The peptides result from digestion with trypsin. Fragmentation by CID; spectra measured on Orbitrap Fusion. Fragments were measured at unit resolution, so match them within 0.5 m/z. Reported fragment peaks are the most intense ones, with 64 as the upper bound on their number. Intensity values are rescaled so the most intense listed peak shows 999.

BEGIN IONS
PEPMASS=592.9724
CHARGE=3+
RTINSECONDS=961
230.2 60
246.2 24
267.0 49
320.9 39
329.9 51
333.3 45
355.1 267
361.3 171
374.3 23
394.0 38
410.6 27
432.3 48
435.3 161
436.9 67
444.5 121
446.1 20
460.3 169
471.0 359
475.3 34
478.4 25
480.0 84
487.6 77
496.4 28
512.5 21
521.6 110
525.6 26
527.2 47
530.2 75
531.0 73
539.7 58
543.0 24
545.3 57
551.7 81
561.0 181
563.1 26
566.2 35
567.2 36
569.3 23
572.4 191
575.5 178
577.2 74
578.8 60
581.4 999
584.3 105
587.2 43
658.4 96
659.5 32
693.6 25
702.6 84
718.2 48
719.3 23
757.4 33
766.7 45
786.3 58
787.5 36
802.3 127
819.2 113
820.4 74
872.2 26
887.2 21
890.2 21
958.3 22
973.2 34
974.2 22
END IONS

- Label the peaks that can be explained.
  y2 +AR (246.2); y3 +Q (374.3); y4 +T (475.3); y6 +EN (718.2); y7 +T (819.2); y9²⁺ +TA (496.4); b3 +(+229.16)-NNS (545.3); b4 +L (658.4); b5 +Q (786.3); b6²⁺ +T (444.5); b7²⁺ +A (480.0); b11²⁺ (702.6); y5-NH3 (572.4); b7-H2O²⁺ (471.0); b8-H2O²⁺ (521.6); y10-H2O²⁺ or y10-NH3²⁺ (551.7); b13²⁺ or y7-NH3 (802.3); b4 13C (659.5); y6 13C (719.3); y7 13C (820.4)

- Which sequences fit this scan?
  (+229.16)-NNSLQTATENTQAR
Conf.: 99%
Close rivals: none close

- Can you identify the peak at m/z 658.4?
  The m/z 658.4 peak is b4, meaning the first 4 residues (NNSL), charge 1+.